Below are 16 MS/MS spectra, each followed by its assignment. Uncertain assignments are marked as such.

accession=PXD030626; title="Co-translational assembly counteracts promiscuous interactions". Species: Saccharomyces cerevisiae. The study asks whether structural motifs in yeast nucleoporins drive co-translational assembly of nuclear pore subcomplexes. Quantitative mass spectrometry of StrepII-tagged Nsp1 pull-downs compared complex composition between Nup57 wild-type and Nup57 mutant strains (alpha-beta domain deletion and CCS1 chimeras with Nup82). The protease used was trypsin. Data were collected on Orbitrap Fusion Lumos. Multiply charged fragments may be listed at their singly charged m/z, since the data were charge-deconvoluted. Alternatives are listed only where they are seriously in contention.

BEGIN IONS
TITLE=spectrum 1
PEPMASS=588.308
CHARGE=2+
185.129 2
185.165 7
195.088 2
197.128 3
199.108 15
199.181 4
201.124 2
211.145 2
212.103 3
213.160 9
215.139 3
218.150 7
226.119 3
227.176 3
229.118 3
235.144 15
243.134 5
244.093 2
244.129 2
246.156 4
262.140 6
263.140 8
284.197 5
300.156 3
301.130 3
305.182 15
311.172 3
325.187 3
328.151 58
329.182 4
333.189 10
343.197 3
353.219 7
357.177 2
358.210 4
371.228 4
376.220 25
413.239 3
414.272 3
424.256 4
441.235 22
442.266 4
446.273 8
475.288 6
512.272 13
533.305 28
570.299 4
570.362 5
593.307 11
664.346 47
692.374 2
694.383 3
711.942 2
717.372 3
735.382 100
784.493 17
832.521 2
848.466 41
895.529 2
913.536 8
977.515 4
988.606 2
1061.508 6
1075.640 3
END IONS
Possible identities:
#1 (+27.99)-GLEIAMSLSAR (90%)
Molecular formula: C49H86N14O17S; Share of listed intensity explained: 61%; Organism: Saccharomyces cerevisiae; Neutral mass: 1174.601 Da; Order taken from the database: G1-L2, A10-R11
Peak assignments:
185.129: internal-IA
199.108: b2
201.124: internal-SL
215.139: internal-LE-CO
243.134: internal-LE
246.156: y2
300.156: a3
328.151: b3
333.189: y3
413.239: a4
441.235: b4
446.273: y4
512.272: b5
533.305: y5
664.346: y6
717.372: y7-H2O
735.382: y7
848.466: y8
977.515: y9

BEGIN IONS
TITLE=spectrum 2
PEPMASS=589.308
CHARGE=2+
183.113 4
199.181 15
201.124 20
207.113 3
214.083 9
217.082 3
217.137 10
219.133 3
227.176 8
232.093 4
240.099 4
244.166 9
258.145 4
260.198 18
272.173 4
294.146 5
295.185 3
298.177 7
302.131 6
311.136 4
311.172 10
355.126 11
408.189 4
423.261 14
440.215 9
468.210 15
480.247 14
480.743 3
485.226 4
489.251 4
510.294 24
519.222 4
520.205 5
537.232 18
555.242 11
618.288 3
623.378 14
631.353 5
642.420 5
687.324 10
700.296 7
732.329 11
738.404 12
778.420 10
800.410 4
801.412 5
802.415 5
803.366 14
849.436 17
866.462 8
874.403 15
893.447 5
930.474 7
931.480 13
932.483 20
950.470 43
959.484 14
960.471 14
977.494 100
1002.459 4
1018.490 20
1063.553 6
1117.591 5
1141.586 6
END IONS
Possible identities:
#1 SLQ(-17.03)QDLSYLK (70%)
Neutral mass: 1176.601 Da
Peak assignments:
183.113: b2-H2O
201.124: b2
240.099: internal-Q(-17.03)Q
260.198: y2
294.146: b3-H2O
355.126: internal-Q(-17.03)QD
423.261: y3
440.215: b4
468.210: internal-LQ(-17.03)QD
480.247: y8-H2O++
480.743: y8-NH3++
489.251: y8++
510.294: y4
537.232: b5-H2O
555.242: b5
623.378: y5
738.404: y6
849.436: y7-NH3
866.462: y7
959.484: y8-H2O
960.471: y8-NH3
977.494: y8

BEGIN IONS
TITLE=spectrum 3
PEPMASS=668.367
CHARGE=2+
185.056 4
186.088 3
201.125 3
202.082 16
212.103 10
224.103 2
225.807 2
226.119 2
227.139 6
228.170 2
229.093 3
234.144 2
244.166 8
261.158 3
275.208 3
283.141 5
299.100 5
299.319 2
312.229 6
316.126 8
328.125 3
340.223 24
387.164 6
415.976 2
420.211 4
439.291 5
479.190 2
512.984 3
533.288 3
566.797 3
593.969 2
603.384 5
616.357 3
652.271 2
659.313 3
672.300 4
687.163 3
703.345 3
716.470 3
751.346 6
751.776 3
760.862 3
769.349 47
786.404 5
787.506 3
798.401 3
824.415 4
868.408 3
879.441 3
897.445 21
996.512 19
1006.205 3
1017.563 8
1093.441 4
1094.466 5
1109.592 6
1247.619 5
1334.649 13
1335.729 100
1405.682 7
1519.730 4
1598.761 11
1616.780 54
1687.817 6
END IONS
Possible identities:
#1 (+27.99)-VVIVKPHDEGSK (85%)
Molecular formula: C59H98N16O19; Share of listed intensity explained: 49%; Neutral mass: 1334.719 Da; Order taken from the database: V1-V2, H7-D8, E9-G10, S11-K12
Peak assignments:
227.139: b2
234.144: y2
312.229: a3
340.223: b3
420.211: y4
439.291: b4
479.190: internal-PHDE
672.300: y6
751.346: y7-H2O
769.349: y7
879.441: y8-H2O
897.445: y8
996.512: y9
1109.592: y10
1335.729: parent

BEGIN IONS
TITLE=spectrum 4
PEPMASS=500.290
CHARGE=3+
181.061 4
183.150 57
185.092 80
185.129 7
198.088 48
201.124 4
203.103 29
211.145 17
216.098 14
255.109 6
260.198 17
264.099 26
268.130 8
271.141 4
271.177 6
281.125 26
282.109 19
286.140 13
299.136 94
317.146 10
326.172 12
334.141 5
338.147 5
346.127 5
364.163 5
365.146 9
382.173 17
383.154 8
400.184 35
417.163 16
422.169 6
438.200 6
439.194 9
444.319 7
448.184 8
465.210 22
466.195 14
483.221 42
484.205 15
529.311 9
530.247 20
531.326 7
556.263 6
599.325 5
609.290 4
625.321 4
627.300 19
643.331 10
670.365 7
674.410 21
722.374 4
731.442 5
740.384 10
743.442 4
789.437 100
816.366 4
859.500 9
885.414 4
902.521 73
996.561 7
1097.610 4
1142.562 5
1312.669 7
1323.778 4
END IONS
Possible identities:
#1 SSLLTHQSLLATAR picked at isotope +1 (45%)
Neutral mass: 1497.848 Da (M+1 peak)
Peak assignments:
531.326: y5
731.442: y7
859.500: y8
996.561: y9
1097.610: y10
1323.778: y12

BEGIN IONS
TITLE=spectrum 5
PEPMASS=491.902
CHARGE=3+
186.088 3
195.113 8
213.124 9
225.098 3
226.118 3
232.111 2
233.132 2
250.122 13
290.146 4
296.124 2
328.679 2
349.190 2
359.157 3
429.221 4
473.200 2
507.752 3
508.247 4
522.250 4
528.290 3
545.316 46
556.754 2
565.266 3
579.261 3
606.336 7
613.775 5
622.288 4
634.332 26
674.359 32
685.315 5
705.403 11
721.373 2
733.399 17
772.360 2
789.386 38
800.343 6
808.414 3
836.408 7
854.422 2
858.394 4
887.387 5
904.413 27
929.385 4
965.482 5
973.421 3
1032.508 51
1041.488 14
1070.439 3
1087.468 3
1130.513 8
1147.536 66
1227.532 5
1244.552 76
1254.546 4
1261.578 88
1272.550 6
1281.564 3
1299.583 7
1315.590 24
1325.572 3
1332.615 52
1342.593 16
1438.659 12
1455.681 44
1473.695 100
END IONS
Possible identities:
#1 (+27.99)-IANDKDDEVRDR (85%)
Molecular formula: C58H96N20O25; Share of listed intensity explained: 74%; Organism: Saccharomyces cerevisiae; Neutral mass: 1472.684 Da; Order taken from the database: V9-R10
Peak assignments:
186.088: internal-AN
195.113: b2-H2O
213.124: b2
290.146: y2
328.679: y5-H2O++
359.157: internal-DKD
429.221: y3-NH3
473.200: internal-NDKD
507.752: y8-H2O++
508.247: y8-NH3++
528.290: y4-NH3
545.316: y4
565.266: y9-H2O++
622.288: y10-H2O++
674.359: y5
685.315: b6
772.360: y6-NH3
789.386: y6
800.343: b7
887.387: y7-NH3
904.413: y7
929.385: b8
1032.508: y8
1130.513: y9-NH3
1147.536: y9
1244.552: y10-NH3
1261.578: y10
1281.564: b11-H2O
1299.583: b11
1315.590: y11-NH3
1332.615: y11
1473.695: parent

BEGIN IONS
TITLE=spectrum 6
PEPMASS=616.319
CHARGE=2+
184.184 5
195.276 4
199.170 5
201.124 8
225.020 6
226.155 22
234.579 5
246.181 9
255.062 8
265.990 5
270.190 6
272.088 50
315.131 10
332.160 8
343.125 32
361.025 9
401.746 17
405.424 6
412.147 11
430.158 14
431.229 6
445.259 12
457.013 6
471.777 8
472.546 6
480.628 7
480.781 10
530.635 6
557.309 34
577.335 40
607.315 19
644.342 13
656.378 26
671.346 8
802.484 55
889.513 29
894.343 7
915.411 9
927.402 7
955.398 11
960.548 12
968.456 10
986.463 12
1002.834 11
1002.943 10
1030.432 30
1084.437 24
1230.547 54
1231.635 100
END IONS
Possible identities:
#1 (+27.99)-QDASPKPYAVK (90%)
Molecular formula: C55H86N14O18; Share of listed intensity explained: 69%; Neutral mass: 1230.623 Da; Order taken from the database: Q1-D2, P5-K6, P7-Y8, V10-K11
Peak assignments:
226.155: internal-PK
246.181: y2
255.062: b2-NH3
272.088: b2
315.131: a3
332.160: internal-PYA
343.125: b3
401.746: y7++
412.147: b4-H2O
430.158: b4
431.229: internal-PYAV
445.259: y8++
471.777: y9-H2O++
480.781: y9++
557.309: internal-PKPYA
577.335: y5
607.315: parent-H2O++
656.378: internal-PKPYAV
802.484: y7
889.513: y8
915.411: b8
960.548: y9
968.456: b9-H2O
986.463: b9
1231.635: parent

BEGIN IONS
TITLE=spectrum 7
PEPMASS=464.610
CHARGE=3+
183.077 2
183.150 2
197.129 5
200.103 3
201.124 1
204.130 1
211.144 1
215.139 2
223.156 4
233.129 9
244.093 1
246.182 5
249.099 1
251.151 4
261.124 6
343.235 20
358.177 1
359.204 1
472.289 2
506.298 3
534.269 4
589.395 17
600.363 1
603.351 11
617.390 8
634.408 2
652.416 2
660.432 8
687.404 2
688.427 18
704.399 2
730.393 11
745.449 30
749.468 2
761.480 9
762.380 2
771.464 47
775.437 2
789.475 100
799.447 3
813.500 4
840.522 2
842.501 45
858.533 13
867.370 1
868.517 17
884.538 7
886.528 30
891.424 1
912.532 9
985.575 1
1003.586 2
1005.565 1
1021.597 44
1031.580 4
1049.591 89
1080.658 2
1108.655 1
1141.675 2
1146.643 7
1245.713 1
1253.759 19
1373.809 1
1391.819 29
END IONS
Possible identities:
#1 HLRPIATPYPVK (99%)
Molecular formula: C66H106N18O15; Share of listed intensity explained: 76%; Organism: Saccharomyces cerevisiae; Neutral mass: 1390.808 Da; Peptide ends: one end was not made by the enzyme; Order taken from the database: H1-L2, P4-I5
Peak assignments:
183.150: internal-PI-CO
197.129: internal-PV
204.130: b3++
211.144: internal-PI
223.156: a2
233.129: internal-PY-CO
246.182: y2
251.151: b2
261.124: internal-PY
343.235: y3
358.177: internal-PYP
506.298: y4
589.395: a5
600.363: b5-NH3
603.351: y5
617.390: b5
660.432: a6
688.427: b6
704.399: y6
761.480: a7
771.464: b7-H2O
775.437: y7
789.475: b7
858.533: a8
868.517: b8-H2O
886.528: b8
985.575: y9
1021.597: a9
1031.580: b9-H2O
1049.591: b9
1141.675: y10
1146.643: b10
1245.713: b11
1391.819: parent

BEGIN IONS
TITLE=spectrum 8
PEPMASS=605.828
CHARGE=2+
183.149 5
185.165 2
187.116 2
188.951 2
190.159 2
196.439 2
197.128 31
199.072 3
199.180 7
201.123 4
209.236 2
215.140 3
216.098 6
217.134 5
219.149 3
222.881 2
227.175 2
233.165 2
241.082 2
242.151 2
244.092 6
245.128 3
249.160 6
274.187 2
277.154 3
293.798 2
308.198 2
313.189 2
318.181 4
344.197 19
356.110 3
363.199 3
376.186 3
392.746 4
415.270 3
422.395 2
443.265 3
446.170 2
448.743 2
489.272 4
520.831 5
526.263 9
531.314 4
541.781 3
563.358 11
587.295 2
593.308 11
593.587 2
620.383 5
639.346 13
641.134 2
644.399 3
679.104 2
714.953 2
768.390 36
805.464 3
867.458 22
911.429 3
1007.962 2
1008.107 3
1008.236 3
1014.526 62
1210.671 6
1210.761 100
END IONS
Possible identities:
#1 (+26.02)-VAFVELYTSR (85%)
Share of listed intensity explained: 46%; Organism: Saccharomyces cerevisiae; Neutral mass: 1209.641 Da; Order taken from the database: V1-A2, T8-R10
Peak assignments:
197.128: b2
249.160: internal-LY-CO
277.154: internal-LY
318.181: internal-AFV
344.197: b3
363.199: y3
376.186: y6-NH3++
415.270: a4
443.265: b4
489.272: internal-FVEL
526.263: y4
639.346: y5
768.390: y6
867.458: y7
1014.526: y8

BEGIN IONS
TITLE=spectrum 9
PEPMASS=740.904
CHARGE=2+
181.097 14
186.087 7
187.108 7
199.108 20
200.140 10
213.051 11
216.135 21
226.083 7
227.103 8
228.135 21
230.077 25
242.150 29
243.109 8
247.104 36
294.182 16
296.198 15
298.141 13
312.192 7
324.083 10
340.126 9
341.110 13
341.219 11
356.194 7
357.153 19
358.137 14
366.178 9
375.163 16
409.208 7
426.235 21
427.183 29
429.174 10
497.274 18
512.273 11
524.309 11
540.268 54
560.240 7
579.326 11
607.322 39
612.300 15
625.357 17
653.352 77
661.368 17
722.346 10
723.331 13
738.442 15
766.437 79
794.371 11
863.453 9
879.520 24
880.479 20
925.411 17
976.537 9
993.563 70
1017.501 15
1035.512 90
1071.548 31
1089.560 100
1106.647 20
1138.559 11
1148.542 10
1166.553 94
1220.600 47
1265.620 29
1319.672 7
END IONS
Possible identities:
#1 IPEAEILLNIQNN (99%)
Molecular formula: C65H109N17O22; Share of listed intensity explained: 38%; Organism: Saccharomyces cerevisiae; Neutral mass: 1479.793 Da; Peptide ends: one end was not made by the enzyme; Order taken from the database: I1-E5
Peak assignments:
230.077: y2-NH3
247.104: y2
298.141: internal-PEA
312.192: a3
341.219: internal-LLN
356.194: internal-NIQ
357.153: y3-H2O
358.137: y3-NH3
375.163: y3
427.183: internal-PEAE
512.273: a5
540.268: b5
625.357: a6
653.352: b6
738.442: a7
766.437: b7
879.520: b8
976.537: b9-NH3
993.563: b9
1106.647: b10

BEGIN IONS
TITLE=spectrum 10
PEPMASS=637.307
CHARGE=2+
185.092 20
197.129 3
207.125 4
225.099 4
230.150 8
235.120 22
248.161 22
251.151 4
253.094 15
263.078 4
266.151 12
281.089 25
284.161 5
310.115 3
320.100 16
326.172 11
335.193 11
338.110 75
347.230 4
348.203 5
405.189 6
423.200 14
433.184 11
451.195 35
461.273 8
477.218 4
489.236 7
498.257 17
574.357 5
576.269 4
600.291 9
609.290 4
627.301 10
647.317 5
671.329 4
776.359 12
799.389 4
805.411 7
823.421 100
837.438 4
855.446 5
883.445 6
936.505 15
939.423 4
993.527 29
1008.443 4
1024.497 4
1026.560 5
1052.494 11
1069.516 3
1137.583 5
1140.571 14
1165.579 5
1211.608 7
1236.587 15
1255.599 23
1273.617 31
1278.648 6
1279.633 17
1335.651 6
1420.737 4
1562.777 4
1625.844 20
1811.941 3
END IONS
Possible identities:
#1 (+27.99)-DHGLPVEYSTK (85%)
Molecular formula: C56H84N14O20; Share of listed intensity explained: 64%; Organism: Saccharomyces cerevisiae; Neutral mass: 1272.599 Da; Order taken from the database: D1-H2, P5-V6, T10-K11
Peak assignments:
197.129: internal-PV
230.150: y2-H2O
248.161: y2
253.094: a2
263.078: b2-H2O
281.089: b2
310.115: a3
320.100: b3-H2O
326.172: internal-PVE
335.193: y3
338.110: b3
423.200: a4
433.184: b4-H2O
451.195: b4
489.236: internal-PVEY
498.257: y4
576.269: internal-PVEYS
609.290: y5-H2O
627.301: y5
647.317: b6
776.359: b7
805.411: y7-H2O
823.421: y7
936.505: y8
939.423: b8
993.527: y9
1008.443: b9-H2O
1273.617: parent

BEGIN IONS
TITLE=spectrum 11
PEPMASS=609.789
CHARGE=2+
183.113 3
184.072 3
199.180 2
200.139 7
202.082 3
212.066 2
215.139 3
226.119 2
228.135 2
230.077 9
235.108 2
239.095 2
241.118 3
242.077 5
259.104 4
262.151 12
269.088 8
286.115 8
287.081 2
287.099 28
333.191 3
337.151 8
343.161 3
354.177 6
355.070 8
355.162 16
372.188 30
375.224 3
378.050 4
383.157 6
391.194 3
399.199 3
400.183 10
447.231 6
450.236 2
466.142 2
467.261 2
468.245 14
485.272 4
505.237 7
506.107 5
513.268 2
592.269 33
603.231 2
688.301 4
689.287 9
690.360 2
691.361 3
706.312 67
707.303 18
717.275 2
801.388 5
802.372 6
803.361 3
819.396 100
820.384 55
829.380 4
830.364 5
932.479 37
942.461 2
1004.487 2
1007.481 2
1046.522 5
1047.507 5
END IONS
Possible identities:
#1 GN(+0.98)NILNSNESR (80%)
#2 GNN(+0.98)ILNSNESR (15%)
Organism: Saccharomyces cerevisiae; Neutral mass: 1217.563 Da
Peak assignments under the best match:
184.072: internal-NS-H2O
200.139: internal-NI-CO
202.082: internal-NS
228.135: internal-NI
230.077: internal-N(+0.98)N
259.104: a3
262.151: y2
269.088: b3-H2O
287.099: b3
343.161: internal-N(+0.98)NI
372.188: a4
383.157: b4-NH3
391.194: y3
400.183: b4
485.272: a5
505.237: y4
513.268: b5
592.269: y5
688.301: y6-H2O
689.287: y6-NH3
706.312: y6
801.388: y7-H2O
802.372: y7-NH3
819.396: y7
932.479: y8
1046.522: y9

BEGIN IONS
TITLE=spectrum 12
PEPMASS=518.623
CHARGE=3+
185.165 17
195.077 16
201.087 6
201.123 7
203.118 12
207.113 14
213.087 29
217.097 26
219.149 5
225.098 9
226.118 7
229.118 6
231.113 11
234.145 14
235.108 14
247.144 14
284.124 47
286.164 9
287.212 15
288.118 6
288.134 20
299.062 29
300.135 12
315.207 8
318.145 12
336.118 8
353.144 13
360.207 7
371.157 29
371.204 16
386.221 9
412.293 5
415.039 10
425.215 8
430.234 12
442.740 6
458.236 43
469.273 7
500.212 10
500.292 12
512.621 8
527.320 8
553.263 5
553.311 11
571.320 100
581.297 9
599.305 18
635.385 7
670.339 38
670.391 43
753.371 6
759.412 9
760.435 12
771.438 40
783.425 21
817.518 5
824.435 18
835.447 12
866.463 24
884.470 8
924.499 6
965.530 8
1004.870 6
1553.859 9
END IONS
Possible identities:
#1 (+27.99)-DLDKVALTVLSHSK (85%)
Molecular formula: C68H116N18O23; Share of listed intensity explained: 48%; Organism: Saccharomyces cerevisiae; Neutral mass: 1552.847 Da; Order taken from the database: D1-V5, S13-K14
Peak assignments:
201.123: internal-TV
225.098: internal-SH
229.118: a2
234.145: y2
286.164: y5++
371.204: y3
386.221: y7++
412.293: internal-KVAL
425.215: internal-LSHS
442.740: b8++
458.236: y4
469.273: y9-H2O++
512.621: parent-H2O+++
553.311: y5-H2O
571.320: y5
581.297: b5-H2O
599.305: b5
670.339: b6
670.391: y6
771.438: y7
783.425: b7
866.463: b8-H2O
884.470: b8
965.530: b9-H2O
1553.859: parent

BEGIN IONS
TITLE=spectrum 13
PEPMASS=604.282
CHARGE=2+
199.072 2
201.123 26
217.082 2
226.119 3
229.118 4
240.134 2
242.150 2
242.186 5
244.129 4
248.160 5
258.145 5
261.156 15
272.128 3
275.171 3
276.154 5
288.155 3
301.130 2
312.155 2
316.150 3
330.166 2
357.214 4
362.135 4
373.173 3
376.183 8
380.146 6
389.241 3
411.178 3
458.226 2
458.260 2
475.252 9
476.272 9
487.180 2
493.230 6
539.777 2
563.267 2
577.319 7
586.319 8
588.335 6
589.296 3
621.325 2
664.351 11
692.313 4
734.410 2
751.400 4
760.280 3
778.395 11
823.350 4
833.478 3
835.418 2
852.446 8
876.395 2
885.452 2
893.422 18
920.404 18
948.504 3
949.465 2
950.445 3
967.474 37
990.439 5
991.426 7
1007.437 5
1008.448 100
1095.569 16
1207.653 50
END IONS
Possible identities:
#1 TVSPMEEADTK (75%)
Neutral mass: 1206.549 Da
Peak assignments:
201.123: b2
248.160: y2
288.155: b3
563.267: y5
692.313: y6
823.350: y7
920.404: y8
1007.437: y9

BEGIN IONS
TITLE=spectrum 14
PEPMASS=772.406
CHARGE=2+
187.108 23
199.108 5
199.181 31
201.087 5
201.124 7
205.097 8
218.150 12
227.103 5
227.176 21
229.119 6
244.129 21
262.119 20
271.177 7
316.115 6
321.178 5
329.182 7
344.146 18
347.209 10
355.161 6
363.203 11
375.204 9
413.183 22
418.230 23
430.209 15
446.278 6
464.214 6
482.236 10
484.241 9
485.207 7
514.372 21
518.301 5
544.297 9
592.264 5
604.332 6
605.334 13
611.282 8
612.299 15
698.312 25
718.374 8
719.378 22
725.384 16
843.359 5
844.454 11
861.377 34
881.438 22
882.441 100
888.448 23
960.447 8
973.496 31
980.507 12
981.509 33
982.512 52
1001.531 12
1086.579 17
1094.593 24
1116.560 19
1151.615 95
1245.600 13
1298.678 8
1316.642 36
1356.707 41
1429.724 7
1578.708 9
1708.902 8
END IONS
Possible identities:
#1 LLAEDLYIQYSSK picked at isotope +1 (99%)
Molecular formula: C71H111N15O23; Share of listed intensity explained: 18%; Organism: Saccharomyces cerevisiae; Neutral mass: 1542.797 Da (M+1 peak); Order taken from the database: S11-K13
Peak assignments:
199.181: a2
227.176: b2
321.178: y3
484.241: y4
612.299: y5
725.384: y6
888.448: y7
1001.531: y8
1116.560: y9
1245.600: y10
1316.642: y11
1429.724: y12

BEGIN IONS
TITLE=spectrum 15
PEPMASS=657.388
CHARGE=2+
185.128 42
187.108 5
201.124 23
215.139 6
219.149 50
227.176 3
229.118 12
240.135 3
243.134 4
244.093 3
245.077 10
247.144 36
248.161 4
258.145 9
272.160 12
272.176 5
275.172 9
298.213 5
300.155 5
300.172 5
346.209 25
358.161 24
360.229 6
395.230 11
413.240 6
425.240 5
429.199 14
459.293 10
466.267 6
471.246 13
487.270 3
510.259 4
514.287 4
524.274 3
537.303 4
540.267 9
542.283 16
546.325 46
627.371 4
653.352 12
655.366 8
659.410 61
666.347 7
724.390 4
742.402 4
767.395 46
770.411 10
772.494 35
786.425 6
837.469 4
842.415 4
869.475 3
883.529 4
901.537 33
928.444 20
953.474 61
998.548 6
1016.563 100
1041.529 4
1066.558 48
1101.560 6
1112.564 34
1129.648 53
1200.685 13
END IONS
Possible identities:
#1 LAIDEIISIAQK (99%)
Molecular formula: C59H104N14O19; Share of listed intensity explained: 60%; Organism: Saccharomyces cerevisiae; Neutral mass: 1312.761 Da; Peptide ends: one end was not made by the enzyme; Order taken from the database: Q11-K12
Peak assignments:
185.128: b2
201.124: internal-IS
215.139: internal-EI-CO
227.176: internal-II
229.118: internal-ID
243.134: internal-EI
245.077: internal-DE
258.145: y2-NH3
272.160: internal-SIA
275.172: y2
298.213: b3
300.155: internal-AID
346.209: y3
358.161: internal-IDE
395.230: b4-H2O
413.240: b4
429.199: internal-AIDE
459.293: y4
471.246: internal-IDEI
514.287: a5
524.274: b5-H2O
542.283: b5
546.325: y5
627.371: a6
655.366: b6
659.410: y6
772.494: y7
837.469: b8-H2O
883.529: y8-H2O
901.537: y8
998.548: y9-H2O
1016.563: y9
1129.648: y10
1200.685: y11

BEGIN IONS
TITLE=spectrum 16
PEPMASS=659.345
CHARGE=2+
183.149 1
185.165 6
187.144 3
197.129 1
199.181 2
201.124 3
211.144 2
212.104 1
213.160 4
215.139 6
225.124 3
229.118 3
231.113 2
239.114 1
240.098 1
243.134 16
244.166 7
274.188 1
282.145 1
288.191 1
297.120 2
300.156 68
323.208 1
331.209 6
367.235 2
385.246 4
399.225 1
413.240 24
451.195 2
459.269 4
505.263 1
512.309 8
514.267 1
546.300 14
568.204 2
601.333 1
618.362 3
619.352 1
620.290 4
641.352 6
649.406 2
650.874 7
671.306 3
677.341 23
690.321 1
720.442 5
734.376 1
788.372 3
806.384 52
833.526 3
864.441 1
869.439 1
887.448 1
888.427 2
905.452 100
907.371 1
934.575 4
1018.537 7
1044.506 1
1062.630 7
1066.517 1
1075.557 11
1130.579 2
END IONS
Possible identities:
#1 (+27.99)-TIGIVEMSQGVR (90%)
Molecular formula: C55H96N16O19S; Share of listed intensity explained: 82%; Organism: Saccharomyces cerevisiae; Neutral mass: 1316.675 Da; Order taken from the database: T1-I2, V11-R12
Peak assignments:
185.165: internal-IV-CO
201.124: internal-VE-CO
213.160: internal-IV
215.139: a2
225.124: b2-H2O
229.118: internal-VE
243.134: b2
274.188: y2
282.145: b3-H2O
300.156: b3
331.209: y3
385.246: a4
399.225: internal-GIVE
413.240: b4
459.269: y4
512.309: b5
546.300: y5
641.352: b6
677.341: y6
788.372: y7-H2O
806.384: y7
887.448: y8-H2O
888.427: y8-NH3
905.452: y8
1018.537: y9
1044.506: b10
1075.557: y10